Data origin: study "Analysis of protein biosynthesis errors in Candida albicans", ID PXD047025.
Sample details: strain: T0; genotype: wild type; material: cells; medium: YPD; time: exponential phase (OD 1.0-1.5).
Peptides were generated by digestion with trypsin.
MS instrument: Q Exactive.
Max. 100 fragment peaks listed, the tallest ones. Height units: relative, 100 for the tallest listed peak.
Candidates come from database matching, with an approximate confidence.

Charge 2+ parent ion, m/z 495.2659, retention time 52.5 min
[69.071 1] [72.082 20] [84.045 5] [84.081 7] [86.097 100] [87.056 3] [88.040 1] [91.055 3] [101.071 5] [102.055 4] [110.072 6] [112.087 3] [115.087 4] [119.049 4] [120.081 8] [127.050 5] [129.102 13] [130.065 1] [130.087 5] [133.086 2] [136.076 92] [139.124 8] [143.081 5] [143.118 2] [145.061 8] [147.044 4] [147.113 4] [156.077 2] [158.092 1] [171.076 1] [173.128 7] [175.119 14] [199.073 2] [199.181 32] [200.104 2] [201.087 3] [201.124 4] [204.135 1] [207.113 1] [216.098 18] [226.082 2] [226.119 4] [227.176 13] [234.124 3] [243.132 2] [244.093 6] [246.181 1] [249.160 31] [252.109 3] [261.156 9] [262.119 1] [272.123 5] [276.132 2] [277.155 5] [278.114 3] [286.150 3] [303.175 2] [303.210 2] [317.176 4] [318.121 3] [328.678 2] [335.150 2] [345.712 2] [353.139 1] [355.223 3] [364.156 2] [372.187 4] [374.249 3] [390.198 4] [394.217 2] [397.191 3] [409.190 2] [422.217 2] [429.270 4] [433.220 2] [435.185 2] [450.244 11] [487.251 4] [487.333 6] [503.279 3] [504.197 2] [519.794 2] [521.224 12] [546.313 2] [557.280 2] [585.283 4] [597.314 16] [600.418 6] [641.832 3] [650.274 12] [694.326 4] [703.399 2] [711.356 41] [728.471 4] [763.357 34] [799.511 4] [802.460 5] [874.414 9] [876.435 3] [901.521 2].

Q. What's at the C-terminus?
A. Arginine (R).

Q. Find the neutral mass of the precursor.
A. Computed: 988.517 Da. Method: (m/z − 1.00728) × 2.

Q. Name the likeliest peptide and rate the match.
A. LILEWC[+57.0215]R [0.99]

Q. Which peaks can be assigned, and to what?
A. 84.045 is imm. E-H2O | 86.097 is imm. L/I | 102.055 is imm. E | 112.087 is imm. R-NH3 | 158.092 is y1-NH3+ | 175.119 is y1+ | 199.181 is a2+ | 227.176 is b2+ | 318.121 is y2-NH3+ | 335.150 is y2+ | 521.224 is y3+ | 650.274 is y4+ | 763.357 is y5+ | 876.435 is y6+

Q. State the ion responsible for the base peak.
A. m/z 86.097 is imm. L/I: the immonium ion of leucine or isoleucine.